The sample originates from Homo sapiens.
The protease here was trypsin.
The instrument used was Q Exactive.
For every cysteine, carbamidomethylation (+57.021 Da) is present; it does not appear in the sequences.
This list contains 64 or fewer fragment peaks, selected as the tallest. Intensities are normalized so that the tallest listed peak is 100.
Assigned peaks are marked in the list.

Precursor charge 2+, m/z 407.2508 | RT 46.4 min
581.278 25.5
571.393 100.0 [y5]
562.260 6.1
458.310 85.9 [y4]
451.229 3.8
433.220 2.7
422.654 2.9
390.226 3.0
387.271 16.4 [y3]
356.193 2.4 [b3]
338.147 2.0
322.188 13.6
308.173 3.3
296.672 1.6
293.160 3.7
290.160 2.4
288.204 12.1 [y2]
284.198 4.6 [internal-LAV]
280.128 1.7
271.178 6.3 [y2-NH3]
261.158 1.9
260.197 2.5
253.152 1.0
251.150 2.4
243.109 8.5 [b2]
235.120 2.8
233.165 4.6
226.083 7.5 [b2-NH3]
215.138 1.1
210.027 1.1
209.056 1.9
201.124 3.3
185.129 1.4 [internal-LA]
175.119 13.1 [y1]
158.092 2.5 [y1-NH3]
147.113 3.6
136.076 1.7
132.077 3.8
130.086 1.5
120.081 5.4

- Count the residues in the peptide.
  Number of residues: 7.

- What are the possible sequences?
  {"NQLAVLR": "secure"}

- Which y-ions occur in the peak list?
  y1, y2, y3, y4 and y5.